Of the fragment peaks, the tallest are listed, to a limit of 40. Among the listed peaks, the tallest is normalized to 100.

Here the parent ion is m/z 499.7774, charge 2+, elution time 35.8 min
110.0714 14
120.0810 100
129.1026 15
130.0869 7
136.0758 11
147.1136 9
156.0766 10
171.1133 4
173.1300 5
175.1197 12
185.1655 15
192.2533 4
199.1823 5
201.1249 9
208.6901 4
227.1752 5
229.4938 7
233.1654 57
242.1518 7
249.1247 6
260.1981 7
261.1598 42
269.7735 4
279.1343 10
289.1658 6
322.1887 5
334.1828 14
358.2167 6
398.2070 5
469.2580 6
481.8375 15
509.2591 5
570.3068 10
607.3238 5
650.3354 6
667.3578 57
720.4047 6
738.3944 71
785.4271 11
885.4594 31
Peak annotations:
ion	m/z
y1	175.1197
y2	322.1887
y3	469.2580
y4	570.3068
y5	667.3578
y5^2+	334.1828
y6	738.3944
y7	885.4594
b2	261.1598
y5-NH3	650.3354
a2	233.1654
int TF	249.1247
immonium F	120.0810
First choice: IFAPTFFR - firm
PTMs: none
Mass error: +1.7 ppm
Share of listed intensity explained: 67%
Backbone bonds with an ion: 7 of 7
Precursor neutral mass: 997.540 Da
Stretches of unproven order: none

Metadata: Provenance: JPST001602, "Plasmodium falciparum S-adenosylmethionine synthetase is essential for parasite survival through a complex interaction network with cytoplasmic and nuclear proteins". Recorded for this sample: organism: Plasmodium falciparum; strain: NF54; extract: streptavidin pull-down of biotinylated proteins; method: nanoLC-MS/MS Orbitrap Exploris 480 DDA positive mode. The proteins had been digested by trypsin. Dissociation method: HCD.